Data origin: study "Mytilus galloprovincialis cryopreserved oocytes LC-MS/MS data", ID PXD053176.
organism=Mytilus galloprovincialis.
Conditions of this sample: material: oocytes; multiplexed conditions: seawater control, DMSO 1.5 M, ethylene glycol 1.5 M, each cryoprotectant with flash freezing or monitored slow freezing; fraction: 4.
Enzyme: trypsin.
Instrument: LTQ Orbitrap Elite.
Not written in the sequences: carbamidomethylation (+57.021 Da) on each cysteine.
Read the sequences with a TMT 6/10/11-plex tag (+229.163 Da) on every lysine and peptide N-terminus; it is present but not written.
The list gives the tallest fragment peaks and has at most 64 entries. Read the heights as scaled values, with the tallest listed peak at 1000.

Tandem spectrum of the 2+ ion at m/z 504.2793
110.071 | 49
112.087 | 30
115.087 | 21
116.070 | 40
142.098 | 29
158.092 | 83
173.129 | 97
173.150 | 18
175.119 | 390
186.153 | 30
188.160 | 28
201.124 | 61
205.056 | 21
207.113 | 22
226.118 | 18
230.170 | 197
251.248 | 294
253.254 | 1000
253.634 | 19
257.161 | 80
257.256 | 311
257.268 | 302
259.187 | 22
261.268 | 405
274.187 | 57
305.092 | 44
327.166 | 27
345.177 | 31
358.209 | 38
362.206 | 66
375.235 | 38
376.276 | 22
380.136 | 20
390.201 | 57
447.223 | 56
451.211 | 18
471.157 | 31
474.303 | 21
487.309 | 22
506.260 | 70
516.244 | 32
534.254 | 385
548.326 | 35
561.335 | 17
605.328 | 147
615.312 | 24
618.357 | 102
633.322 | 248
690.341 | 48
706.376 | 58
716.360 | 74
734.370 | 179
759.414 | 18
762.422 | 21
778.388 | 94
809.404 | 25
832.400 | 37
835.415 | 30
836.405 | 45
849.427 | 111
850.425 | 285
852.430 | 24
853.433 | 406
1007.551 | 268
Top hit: CGSVTVR (99%)
Molecular formula: C38[13C]4H75N12[15N]O13S | Precursor error: +0.8 ppm | Intensity explained: 40% | Cleavages seen: 6 of 6 | From protein: Small ribosomal subunit protein uS5 (MGAL_10B072750, A0A8B6HN22) | Protein's organism: Mytilus galloprovincialis | Precursor neutral mass: 1006.544 Da | Order taken from the database: none
Fragment matches: 112.087: imm. R-NH3 | 158.092: y1-NH3 | 175.119: y1 | 230.170: cleaved tag | 257.161: y2-NH3 | 274.187: y2 | 345.177: int(GSVT) | 358.209: y3-NH3 | 362.206: a1 | 375.235: y3 | 390.201: b1 | 447.223: b2 | 474.303: y4 | 506.260: a3 | 516.244: b3-H2O | 534.254: b3 | 561.335: y5 | 605.328: a4 | 615.312: b4-H2O | 618.357: y6 | 633.322: b4 | 706.376: a5 | 716.360: b5-H2O | 734.370: b5 | 1007.551: p